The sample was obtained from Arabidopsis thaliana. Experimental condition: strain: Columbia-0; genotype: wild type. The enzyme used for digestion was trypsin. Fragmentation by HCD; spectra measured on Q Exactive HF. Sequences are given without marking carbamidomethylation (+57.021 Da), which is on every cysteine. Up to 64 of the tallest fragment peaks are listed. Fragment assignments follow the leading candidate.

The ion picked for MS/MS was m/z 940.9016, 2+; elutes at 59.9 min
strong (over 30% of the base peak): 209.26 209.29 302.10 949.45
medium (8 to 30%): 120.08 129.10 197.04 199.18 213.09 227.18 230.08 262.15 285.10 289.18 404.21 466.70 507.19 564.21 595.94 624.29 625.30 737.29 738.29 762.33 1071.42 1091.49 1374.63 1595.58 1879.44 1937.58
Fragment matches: 262.15 = y2+ +SR, 1091.49 = y11+, 213.09 = b2+ +DP, 507.19 = b4+ +FM[+15.9949], 564.21 = b5+ +G, 120.08 = F immonium
Proposed peptide: DPFM[+15.9949]GPEGGESADDVVSR
Confidence in the match: 90%
Modifications: oxidation on M4
Calculated monoisotopic mass: 1879.7894 Da
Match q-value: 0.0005
Residues whose order the peaks leave open: D1-P2, F3-M4, P6-E7, G8-V16, S17-R18